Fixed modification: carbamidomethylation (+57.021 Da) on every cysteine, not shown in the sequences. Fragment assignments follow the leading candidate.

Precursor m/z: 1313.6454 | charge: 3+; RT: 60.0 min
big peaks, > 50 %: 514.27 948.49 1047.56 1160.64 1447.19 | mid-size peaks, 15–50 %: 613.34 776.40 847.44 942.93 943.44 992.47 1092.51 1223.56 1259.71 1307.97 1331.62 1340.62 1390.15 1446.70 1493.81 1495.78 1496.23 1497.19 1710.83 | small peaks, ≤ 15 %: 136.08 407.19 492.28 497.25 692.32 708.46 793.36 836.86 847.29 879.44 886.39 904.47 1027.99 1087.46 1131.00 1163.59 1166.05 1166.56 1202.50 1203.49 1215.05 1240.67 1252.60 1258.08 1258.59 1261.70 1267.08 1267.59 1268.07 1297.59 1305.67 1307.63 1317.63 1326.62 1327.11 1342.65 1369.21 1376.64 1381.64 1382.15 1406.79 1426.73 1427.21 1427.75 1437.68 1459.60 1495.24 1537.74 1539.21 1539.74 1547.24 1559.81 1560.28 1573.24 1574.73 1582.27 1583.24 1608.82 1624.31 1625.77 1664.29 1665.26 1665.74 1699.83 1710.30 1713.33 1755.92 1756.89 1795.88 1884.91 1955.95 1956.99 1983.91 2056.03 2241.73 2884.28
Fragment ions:
ion	m/z
y(5)	514.27
y(6)	613.34
y(7)	776.40
y(8)	847.44
y(9)	948.49
y(10)	1047.56
y(11)	1160.64
y(12)	1259.71
y(13)	1406.79
y(14)	1493.81
y(15)	1608.82
y(16)	1755.92
y(23)(2+)	1240.67
y(25)(2+)	1369.21
y(26)(2+)	1426.73
y(27)(2+)	1495.24
y(29)(2+)	1624.31
y(31)(2+)	1710.30
b(4)	407.19
b(7)	692.32
b(10)	1087.46
b(11)	1202.50
b(13)	1459.60
b(15)(2+)	836.86
b(16)(2+)	886.39
b(17)(2+)	942.93
b(18)	1983.91
b(18)(2+)	992.47
b(19)(2+)	1027.99
b(20)(2+)	1092.51
b(21)(2+)	1166.05
b(22)(2+)	1223.56
b(23)(2+)	1267.08
b(24)(2+)	1340.62
b(25)(2+)	1390.15
b(26)(2+)	1446.70
b(27)(2+)	1496.23
b(29)(2+)	1582.27
b(31)(2+)	1713.33
y(5)-NH3	497.25
b(22)-NH3(2+)	1215.05
b(23)-H2O(2+)	1258.08
b(24)-H2O(2+)	1331.62
b(25)-NH3(2+)	1381.64
b(26)-H2O(2+)	1437.68
b(28)-H2O(2+)	1537.74
b(29)-H2O(2+)	1573.24
a(18)	1955.95
prec-H2O(3+)	1307.63
prec-NH3(3+)	1307.97
immonium Y	136.08
b(17)(2+) iso1	943.44
b(23)-H2O(2+) iso1	1258.59
b(25)-NH3(2+) iso1	1382.15
Match: VSYGIGDEEHDQEGRVIVAEFDSFVLVTAYVPNAGR (99%)
Modifications: none
Calculated mass: 3937.9123 Da
Error: +0.5 ppm
Share of listed intensity explained: 75%
From protein: DNA repair nuclease/redox regulator APEX1 (APEX1, P27695)
Neutral mass: 3937.914 Da
Residues whose order the peaks leave open: V1-G4, G6-D7, Q12-E13, G14-R15, P32-R36

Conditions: Source organism: Homo sapiens. Enzyme used for proteolysis: trypsin. Fragmentation: HCD.